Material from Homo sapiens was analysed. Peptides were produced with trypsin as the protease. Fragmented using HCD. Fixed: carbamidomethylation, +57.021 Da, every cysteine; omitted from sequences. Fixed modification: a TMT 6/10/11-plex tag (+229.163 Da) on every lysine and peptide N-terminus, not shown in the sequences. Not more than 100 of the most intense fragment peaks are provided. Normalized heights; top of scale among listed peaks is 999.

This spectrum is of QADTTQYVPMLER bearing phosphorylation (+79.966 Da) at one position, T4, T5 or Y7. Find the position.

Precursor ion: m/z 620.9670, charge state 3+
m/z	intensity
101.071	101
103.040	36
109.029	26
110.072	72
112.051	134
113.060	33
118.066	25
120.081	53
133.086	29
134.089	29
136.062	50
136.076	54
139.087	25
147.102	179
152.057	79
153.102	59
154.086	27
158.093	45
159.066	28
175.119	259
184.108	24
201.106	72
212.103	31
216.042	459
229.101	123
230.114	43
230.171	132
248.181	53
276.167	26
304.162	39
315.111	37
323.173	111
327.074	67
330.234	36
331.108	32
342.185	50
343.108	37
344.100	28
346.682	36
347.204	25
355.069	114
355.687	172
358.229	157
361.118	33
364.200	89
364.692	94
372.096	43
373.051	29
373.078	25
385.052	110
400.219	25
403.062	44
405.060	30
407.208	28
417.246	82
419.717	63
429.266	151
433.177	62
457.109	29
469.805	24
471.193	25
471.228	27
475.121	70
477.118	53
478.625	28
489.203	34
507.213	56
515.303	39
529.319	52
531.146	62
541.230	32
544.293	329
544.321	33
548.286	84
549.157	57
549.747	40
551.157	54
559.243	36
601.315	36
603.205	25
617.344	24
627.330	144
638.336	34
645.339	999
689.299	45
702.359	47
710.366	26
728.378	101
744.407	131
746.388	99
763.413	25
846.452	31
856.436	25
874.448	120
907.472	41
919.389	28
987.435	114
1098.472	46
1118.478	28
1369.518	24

The site of modification is Y7; the peptide is QADTTQY(ph)VPMLER. Y7, not T5, is consistent with b5 at 746.388, b6 at 874.448 and y7 at 987.435. Checked against b5 at 746.388, b6 at 874.448 and y7 at 987.435: Y7 fits, no fit for T4.

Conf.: 99%
Peaks accounted for: 101.07 = immonium Q, 136.08 = immonium Y, 158.09 = y1-NH3, 175.12 = y1, 201.11 = PM-CO internal, 212.10 = TQ-H2O internal, 216.04 = immonium Y(ph), 229.10 = PM internal, 230.11 = TQ internal, 230.17 = cleaved tag, 304.16 = y2, 315.11 = Y(ph)V-CO internal, 323.17 = y5(2+), 330.23 = a1, 342.19 = PML internal, 343.11 = Y(ph)V internal, 344.10 = QY(ph)-CO internal, 358.23 = b1, 372.10 = QY(ph) internal, 400.22 = y3-NH3, 417.25 = y3, 429.27 = b2, 471.23 = PMLE internal, 544.29 = b3, 548.29 = y4, 617.34 = a4, 627.33 = b4-H2O, 645.34 = b4, 728.38 = b5-H2O, 744.41 = y6, 746.39 = b5, 846.45 = a6, 856.44 = b6-H2O, 874.45 = b6, 987.44 = y7, 1098.47 = y8-NH3